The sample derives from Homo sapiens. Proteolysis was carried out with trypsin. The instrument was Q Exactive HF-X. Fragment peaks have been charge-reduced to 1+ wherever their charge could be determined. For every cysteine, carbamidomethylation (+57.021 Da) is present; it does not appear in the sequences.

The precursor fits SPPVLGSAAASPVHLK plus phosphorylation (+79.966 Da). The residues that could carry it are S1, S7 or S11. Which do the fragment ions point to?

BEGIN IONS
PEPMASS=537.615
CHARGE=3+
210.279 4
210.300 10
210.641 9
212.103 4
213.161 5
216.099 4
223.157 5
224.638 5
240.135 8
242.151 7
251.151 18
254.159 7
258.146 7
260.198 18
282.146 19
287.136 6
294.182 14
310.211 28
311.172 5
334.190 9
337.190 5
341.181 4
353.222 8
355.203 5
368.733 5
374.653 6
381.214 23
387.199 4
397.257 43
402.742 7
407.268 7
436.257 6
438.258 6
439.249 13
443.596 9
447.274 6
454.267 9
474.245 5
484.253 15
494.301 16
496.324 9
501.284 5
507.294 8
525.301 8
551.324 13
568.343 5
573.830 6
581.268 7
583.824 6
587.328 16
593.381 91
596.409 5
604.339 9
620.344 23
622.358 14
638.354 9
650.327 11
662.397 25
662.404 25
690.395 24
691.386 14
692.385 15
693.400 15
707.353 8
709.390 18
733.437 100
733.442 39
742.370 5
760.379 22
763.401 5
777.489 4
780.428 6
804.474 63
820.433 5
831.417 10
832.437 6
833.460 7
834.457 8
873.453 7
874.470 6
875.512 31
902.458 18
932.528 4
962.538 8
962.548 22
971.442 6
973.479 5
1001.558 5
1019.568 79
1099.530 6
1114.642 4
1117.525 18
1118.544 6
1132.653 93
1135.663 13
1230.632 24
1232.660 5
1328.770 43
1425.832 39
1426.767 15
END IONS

With the modification on S11 there is a fit to b8 at 709.390, y6 at 760.379 and y8 at 902.458; with it on S7 there is not. The fragment evidence, b4 at 381.214, y6 at 760.379 and y12 at 1230.632, agrees with S11 but not with S1. It is on S11, making the peptide SPPVLGSAAAS[Phospho]PVHLK.

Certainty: 0.98
Fragment ions: {"733.44": "y7-H3PO4", "1132.65": "y12-H3PO4", "593.38": "y5", "1019.57": "y11-H3PO4", "804.47": "y8-H3PO4", "1328.77": "y14-H3PO4", "397.26": "y3", "1425.83": "y15-H3PO4", "875.51": "y9-H3PO4", "662.40": "y6-H3PO4", "1230.63": "y12", "620.34": "b7-H2O", "381.21": "b4", "760.38": "y6", "282.15": "b3", "260.20": "y2", "902.46": "y8", "709.39": "b8", "251.15": "internal HL", "494.30": "b5", "691.39": "b8-H2O", "294.18": "internal PPV", "551.32": "b6", "831.42": "y7", "496.32": "y4", "638.35": "b7", "334.19": "internal PVH", "454.27": "internal PVLGS", "353.22": "a4", "962.54": "y10-H3PO4", "240.14": "internal LGS-H2O", "833.46": "b10-H2O", "407.27": "internal PPVL", "402.74": "y8-H3PO4++", "258.15": "internal LGS", "438.26": "y9-H3PO4++", "1099.53": "y11-H2O", "780.43": "b9", "447.27": "internal PVHL", "287.14": "internal GSAA", "213.16": "internal VL", "223.16": "internal HL-CO", "742.37": "y6-H2O", "216.10": "internal GSA"}